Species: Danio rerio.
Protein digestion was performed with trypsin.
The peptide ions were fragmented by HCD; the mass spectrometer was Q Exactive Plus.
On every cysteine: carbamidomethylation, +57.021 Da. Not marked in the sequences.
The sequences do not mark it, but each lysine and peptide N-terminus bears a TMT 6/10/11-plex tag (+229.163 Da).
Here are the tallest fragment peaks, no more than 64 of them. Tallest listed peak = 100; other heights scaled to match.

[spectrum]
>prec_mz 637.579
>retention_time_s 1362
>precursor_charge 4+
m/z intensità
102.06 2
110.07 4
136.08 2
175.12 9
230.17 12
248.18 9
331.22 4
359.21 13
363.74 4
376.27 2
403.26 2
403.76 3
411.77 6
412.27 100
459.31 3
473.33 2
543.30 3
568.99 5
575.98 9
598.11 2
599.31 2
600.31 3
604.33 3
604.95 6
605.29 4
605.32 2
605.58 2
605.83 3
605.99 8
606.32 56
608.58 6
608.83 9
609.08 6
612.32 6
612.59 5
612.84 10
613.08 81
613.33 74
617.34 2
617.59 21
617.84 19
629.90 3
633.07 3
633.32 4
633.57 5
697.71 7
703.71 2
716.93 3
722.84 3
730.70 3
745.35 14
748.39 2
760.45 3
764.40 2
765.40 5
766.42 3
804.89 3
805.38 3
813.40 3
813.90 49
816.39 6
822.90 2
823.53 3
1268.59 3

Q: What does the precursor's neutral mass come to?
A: It comes to 2546.287 Da, via (m/z − 1.00728) × 4.

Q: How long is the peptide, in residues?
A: 19 residues.

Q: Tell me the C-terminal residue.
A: That is arginine (R).

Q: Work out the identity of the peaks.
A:
| m/z | ion |
|---|---|
| 175.12 | y1+ |
| 363.74 | y4++ |
| 823.53 | y5+ |
| 412.27 | y5++ |
| 359.21 | b1+ |
| 543.30 | b3+ |
| 745.35 | b5+ |
| 816.39 | b6+ |
| 722.84 | b12++ |
| 403.76 | y5-NH3++ |
| 629.90 | y9-H3PO4++ |
| 716.93 | y11-H3PO4++ |
| 760.45 | y12-H3PO4++ |
| 813.90 | b14-H3PO4++ |
| 331.22 | a1+ |
| 613.08 | parent-H3PO4++++ |
| 633.07 | parent-H2O++++ |
| 633.32 | parent-NH3++++ |
| 102.06 | immonium E |
| 230.17 | intact tag |
| 613.33 | parent-H3PO4++++ 13C |
| 633.57 | parent-NH3++++ 13C |

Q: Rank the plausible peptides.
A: EPSSDANSSSPRLS(ph)PPPKR
How sure: fairly high

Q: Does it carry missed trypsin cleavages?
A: Yes, 2: after R12 and K18.

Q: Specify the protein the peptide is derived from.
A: ATPase family AAA domain-containing protein 2 (atad2b, A0AB13A7R6), residues 54 to 72.

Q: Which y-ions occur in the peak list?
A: y1, y4 and y5.